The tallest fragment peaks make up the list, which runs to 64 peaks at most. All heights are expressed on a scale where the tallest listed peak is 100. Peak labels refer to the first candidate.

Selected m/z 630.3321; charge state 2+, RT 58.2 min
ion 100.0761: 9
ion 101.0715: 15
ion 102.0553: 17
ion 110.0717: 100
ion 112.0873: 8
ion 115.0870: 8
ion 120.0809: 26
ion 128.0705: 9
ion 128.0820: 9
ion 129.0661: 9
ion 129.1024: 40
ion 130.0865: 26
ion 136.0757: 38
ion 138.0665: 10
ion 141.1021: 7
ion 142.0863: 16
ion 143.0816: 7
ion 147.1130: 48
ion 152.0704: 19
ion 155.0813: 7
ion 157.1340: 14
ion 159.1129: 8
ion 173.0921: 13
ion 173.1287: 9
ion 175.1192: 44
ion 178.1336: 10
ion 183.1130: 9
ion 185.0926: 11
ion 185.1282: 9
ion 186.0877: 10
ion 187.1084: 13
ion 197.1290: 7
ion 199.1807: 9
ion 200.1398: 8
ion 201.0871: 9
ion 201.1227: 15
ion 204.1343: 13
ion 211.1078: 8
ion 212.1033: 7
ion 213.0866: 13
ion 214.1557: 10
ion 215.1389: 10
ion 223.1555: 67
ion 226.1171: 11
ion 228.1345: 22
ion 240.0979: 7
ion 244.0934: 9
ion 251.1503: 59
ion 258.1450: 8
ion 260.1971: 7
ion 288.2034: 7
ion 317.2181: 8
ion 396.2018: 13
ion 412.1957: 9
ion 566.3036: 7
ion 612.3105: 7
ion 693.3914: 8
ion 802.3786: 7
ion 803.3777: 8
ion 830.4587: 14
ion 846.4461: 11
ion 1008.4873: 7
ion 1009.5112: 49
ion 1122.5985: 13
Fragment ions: [(175.1192, "y1 +R"), (288.2034, "y2 +L"), (693.3914, "y5 +ELY"), (846.4461, "y6 +H[Oxidation]"), (1009.5112, "y7 +Y"), (1122.5985, "y8 +L"), (251.1503, "b2 +HL"), (396.2018, "b3-H2O"), (223.1555, "a2"), (102.0553, "immonium E"), (110.0717, "immonium H"), (112.0873, "immonium R-NH3"), (136.0757, "immonium Y")]
Best match: HLYH[Oxidation]ELYLR
Probability correct: 0.75

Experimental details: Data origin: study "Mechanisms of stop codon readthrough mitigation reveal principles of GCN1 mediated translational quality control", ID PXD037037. The study's record names Caenorhabditis elegans and Homo sapiens. Protease used: trypsin. The peptide ions were fragmented by HCD; the mass spectrometer was Q Exactive HF.